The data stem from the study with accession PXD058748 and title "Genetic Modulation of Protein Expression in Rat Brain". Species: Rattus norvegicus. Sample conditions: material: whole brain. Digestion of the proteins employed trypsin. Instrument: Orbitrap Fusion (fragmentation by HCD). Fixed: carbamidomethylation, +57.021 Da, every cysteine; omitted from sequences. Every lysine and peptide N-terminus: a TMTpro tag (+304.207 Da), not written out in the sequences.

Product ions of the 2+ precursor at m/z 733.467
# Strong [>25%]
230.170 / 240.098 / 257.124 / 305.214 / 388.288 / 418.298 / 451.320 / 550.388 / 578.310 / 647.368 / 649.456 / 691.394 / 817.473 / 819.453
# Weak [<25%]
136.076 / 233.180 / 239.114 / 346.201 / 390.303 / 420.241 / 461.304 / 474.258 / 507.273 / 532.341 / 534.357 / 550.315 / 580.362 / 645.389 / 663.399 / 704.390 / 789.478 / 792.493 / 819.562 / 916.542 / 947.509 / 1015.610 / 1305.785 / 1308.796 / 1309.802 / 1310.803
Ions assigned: y1+ at 451.32, y2+ at 550.39, y3+ at 649.46, y5+ at 819.56, b1+ at 418.30, b2+ at 532.34, b3+ at 647.37, b4+ at 704.39, b5+ at 817.47, b6+ at 916.54, b7+ at 1015.61, a1+ at 390.30, a5+ at 789.48, intact tag at 305.21
Interpretation: LNDGIVVK
Confidence: secure
PTMs: only the fixed ones
Chemical formula: C54[13C]14H118N12[15N]4O18
Monoisotopic mass: 1464.9161 Da
Matched intensity: 40%
Cleavages seen: 7 of 7
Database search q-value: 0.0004
From protein: SLIT and NTRK-like family, member 4 (Slitrk4, A0A8I6AET5)
Position in protein: 549-556
Protein's organism: Rattus norvegicus
Precursor neutral mass: 1464.919 Da
Likely also present: DSAIQQQVANLQM[+15.9949]K, charge 3, m/z 733.41; its peaks: b2+ at 507.27, b3+ at 578.31, b4+ at 691.39, b5+ at 819.45, b6+ at 947.51